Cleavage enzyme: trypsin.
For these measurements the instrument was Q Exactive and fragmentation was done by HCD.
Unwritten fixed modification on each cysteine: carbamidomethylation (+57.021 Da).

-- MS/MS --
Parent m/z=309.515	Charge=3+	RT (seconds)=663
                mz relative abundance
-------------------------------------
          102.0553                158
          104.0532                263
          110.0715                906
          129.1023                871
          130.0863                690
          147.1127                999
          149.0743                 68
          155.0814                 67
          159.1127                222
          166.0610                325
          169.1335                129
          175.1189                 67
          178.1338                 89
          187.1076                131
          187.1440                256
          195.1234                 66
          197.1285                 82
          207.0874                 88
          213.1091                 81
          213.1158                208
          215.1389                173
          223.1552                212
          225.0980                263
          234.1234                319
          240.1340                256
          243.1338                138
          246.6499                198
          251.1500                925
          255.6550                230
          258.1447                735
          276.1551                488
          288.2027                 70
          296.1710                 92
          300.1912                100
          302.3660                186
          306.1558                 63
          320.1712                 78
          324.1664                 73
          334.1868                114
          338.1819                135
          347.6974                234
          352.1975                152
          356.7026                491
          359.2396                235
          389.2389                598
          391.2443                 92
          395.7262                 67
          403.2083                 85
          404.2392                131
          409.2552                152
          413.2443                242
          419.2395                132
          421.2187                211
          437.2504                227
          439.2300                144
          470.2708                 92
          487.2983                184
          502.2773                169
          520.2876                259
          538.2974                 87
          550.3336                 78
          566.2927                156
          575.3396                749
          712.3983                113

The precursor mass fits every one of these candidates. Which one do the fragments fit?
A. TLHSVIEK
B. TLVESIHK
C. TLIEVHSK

A, TLHSVIEK. The b and y ion matches total 12 for A, 5 for B and 6 for C.

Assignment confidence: very strong, 99%
Assigned peaks:
147.1127 y1+
251.1500 int(LH)
110.0715 immonium H
129.1023 y1-H2O+
575.3396 y5+
258.1447 y2-H2O+
130.0863 y1-NH3+
389.2389 y3+
356.7026 y6++
276.1551 y2+
225.0980 int(HS)
520.2876 b5-H2O+
187.1440 a2+
413.2443 y7++
347.6974 y6-H2O++
437.2504 int(LHSV)
159.1127 int(SV-CO)
223.1552 int(LH-CO)
421.2187 b4-H2O+
215.1389 b2+
102.0553 immonium E
352.1975 b3+
439.2300 b4+
243.1338 int(IE)
338.1819 int(LHS)
187.1076 int(SV)
404.2392 y7-H2O++
334.1868 b3-H2O+
712.3983 y6+
300.1912 int(SVI)
207.0874 int(HS-H2O)
538.2974 b5+
197.1285 b2-H2O+
320.1712 int(LHS-H2O)
324.1664 int(HSV)
195.1234 y3++
306.1558 int(HSV-H2O)